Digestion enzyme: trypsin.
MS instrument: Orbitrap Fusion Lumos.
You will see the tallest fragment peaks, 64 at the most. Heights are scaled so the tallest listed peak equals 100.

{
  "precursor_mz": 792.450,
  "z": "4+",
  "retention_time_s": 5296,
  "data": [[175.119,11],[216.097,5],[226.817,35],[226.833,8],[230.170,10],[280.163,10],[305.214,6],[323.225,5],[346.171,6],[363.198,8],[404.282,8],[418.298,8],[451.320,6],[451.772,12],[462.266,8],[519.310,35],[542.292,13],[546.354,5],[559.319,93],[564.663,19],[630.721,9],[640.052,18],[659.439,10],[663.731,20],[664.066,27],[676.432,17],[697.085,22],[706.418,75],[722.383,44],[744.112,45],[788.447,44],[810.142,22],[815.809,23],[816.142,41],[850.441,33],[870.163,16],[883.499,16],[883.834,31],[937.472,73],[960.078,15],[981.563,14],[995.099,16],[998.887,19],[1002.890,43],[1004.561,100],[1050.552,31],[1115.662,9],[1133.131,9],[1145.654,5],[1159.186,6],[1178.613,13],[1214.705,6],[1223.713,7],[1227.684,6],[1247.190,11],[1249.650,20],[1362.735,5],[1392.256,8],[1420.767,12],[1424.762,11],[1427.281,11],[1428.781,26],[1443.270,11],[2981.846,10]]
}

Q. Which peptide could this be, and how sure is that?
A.
1. (tmtpro)-VDLNRPMK(tmtpro)EILAQLSQYPVSTR [0.99]

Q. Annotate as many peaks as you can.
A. 175.119 y1; 216.097 internal SQ; 280.163 y5^2+; 305.214 cleaved tag; 346.171 y3-NH3; 363.198 y3; 404.282 b1; 451.772 b5^2+; 462.266 y4; 519.310 b2; 542.292 y5-NH3; 559.319 y5; 564.663 b9^3+; 640.052 b11^3+; 663.731 b12^3+; 664.066 b12^3+ isotope; 706.418 b13^3+; 722.383 y6; 744.112 b14^3+; 815.809 b16^3+; 816.142 b16^3+ isotope; 850.441 y7; 870.163 b17^3+; 883.499 y20^3+; 883.834 y20^3+ isotope; 937.472 y8; 995.099 b12^2+; 1050.552 y9; 1115.662 b14^2+; 1133.131 y17^2+; 1159.186 b15^2+; 1178.613 y10; 1214.705 b16-NH3^2+; 1249.650 y11; 1362.735 y12

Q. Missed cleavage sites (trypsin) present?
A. Number missed: 1, directly after K8.

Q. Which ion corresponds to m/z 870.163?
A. m/z 870.163 is due to b17^3+, that is, the first 17 residues (VDLNRPMKEILAQLSQY), charge 3+.